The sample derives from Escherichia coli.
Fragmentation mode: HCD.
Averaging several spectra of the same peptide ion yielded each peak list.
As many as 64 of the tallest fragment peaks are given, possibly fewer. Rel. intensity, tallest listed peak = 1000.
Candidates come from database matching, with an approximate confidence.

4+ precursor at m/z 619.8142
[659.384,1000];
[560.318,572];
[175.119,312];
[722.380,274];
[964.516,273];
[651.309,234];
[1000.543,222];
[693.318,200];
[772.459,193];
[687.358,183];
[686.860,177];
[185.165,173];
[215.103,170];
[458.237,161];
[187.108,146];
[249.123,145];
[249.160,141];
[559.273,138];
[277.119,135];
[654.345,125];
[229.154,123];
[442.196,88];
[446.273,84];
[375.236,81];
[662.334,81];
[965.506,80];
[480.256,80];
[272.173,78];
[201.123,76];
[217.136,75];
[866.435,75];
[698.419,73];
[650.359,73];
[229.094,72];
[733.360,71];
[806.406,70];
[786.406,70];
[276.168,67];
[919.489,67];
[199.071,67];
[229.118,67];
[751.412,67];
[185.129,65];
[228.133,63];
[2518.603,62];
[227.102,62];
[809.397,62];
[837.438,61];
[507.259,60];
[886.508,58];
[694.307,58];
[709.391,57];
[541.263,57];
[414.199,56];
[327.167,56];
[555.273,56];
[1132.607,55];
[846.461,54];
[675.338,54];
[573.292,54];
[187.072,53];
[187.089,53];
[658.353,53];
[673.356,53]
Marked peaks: y1 (175.119), y2 (276.168), y3 (375.236), y4 (446.273), y5 (560.318), y6 (659.384), y7 (772.459), y8 (886.508), y9 (1000.543), b2 (215.103), b6 (559.273), b5-H2O (442.196), b6-H2O (541.263), b7-H2O (654.345), a2 (187.108), internal GE (187.072), internal VT (201.123), internal NI (228.133), internal NN (229.094), internal VE (229.118)
Candidate sequences:
#1 VDTGSVLVESAGETMNNIVNAVTR - high, 90%
Modifications: none | Source protein: Methyl-accepting chemotaxis protein II (tar, P07017) | Taxon: Escherichia coli